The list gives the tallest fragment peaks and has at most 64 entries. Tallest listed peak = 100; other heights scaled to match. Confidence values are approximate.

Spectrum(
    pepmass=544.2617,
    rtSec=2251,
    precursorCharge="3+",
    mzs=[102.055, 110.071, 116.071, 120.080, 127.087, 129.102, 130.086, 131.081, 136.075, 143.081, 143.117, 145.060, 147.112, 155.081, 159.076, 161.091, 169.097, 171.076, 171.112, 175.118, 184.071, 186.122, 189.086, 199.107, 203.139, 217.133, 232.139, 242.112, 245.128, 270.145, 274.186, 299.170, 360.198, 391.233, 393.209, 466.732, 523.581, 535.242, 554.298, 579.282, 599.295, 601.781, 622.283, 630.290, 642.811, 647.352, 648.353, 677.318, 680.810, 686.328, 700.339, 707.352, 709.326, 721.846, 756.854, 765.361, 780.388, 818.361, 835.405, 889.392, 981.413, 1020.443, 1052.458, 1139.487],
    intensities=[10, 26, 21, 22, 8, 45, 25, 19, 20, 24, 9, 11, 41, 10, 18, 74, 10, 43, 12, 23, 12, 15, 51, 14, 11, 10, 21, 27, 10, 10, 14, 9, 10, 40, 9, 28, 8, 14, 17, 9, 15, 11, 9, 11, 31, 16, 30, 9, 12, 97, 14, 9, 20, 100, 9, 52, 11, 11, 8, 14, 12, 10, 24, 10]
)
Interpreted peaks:
* 147.112 = y1
* 391.233 = y3
* 554.298 = y4
* 780.388 = y6
* 599.295 = y10 2+
* 642.811 = y11 2+
* 686.328 = y12 2+
* 721.846 = y13 2+
* 765.361 = y14 2+
* 189.086 = b2
* 129.102 = y1-H2O
* 130.086 = y1-NH3
* 677.318 = y12-H2O 2+
* 756.854 = y14-NH3 2+
* 171.076 = b2-H2O
* 242.112 = b3-H2O
* 161.091 = a2
* 131.081 = int. SA-CO
* 159.076 = int. SA
* 217.133 = int. PF-CO
* 245.128 = int. PF
* 102.055 = imm E
* 120.080 = imm F
* 136.075 = imm Y
Match: TSASSSSSRPEYPFK, 99%
PTMs: none
Molecular formula: C70H107N19O26
Precursor error: -0.1 ppm
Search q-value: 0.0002
Measured neutral mass: 1629.763 Da
Residues the ladder does not order: S6-R9, P10-E11, P13-F14

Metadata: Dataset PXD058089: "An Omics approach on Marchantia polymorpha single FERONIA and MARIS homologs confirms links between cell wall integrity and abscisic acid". Sample source (organism): Marchantia polymorpha. The peptides result from digestion with trypsin. Which instrument and fragmentation? Q Exactive Plus and HCD.